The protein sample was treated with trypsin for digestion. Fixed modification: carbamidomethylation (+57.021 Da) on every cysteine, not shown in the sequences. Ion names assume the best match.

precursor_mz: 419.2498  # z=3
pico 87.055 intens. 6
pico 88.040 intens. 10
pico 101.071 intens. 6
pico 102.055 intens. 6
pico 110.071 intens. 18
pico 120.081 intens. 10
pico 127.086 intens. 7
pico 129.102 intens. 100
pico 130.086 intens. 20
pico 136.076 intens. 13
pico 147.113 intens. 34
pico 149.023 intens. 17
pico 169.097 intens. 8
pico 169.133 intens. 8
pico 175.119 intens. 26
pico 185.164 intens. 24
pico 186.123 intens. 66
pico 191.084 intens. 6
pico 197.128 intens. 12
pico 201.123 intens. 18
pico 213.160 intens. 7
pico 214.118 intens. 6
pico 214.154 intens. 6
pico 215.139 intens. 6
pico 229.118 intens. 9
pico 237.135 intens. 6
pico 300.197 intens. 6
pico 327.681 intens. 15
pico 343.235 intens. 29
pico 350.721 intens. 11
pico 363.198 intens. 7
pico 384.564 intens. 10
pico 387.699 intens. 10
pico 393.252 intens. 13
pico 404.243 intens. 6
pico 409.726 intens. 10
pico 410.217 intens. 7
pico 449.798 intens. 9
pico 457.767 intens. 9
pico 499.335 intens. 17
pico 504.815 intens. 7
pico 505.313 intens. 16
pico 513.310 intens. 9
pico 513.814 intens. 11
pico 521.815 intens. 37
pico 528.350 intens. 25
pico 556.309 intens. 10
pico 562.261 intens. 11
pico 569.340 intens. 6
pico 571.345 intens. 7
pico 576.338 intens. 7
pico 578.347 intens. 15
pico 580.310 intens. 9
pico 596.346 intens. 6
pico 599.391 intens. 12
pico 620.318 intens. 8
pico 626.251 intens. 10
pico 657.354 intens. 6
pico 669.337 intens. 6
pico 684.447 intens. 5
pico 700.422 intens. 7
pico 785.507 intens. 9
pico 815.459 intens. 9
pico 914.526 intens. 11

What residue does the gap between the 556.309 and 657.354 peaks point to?
The observed gap, 101.045, agrees with the residue mass of threonine (T), 101.048.

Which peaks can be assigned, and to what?
y1 +K = 147.11, y3 +PV = 343.24, y5 +GK = 528.35, y6 +A = 599.39, y6(2+) = 300.20, y7(2+) +T = 350.72, y8 +D = 815.46, y9 +V = 914.53, y9(2+) = 457.77, y10(2+) +K = 521.82, y11(2+) +V = 571.35, b2 +NV = 214.12, b5 +KVD = 556.31, b6 +T = 657.35, y1-H2O = 129.10, y1-NH3 = 130.09, a1 = 87.06, a2 = 186.12, imm D = 88.04

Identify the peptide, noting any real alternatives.
  NVKVDTAGKPVK [99%]

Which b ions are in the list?
b2, b5 and b6.

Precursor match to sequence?
Taking 419.2505 as the calculated m/z, the error equals -1.6 ppm.

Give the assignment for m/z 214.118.
For m/z 214.118, the assignment is b2: the first 2 residues (NV), charge 1+.

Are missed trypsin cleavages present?
No cut occurred after K3, so the count is 1.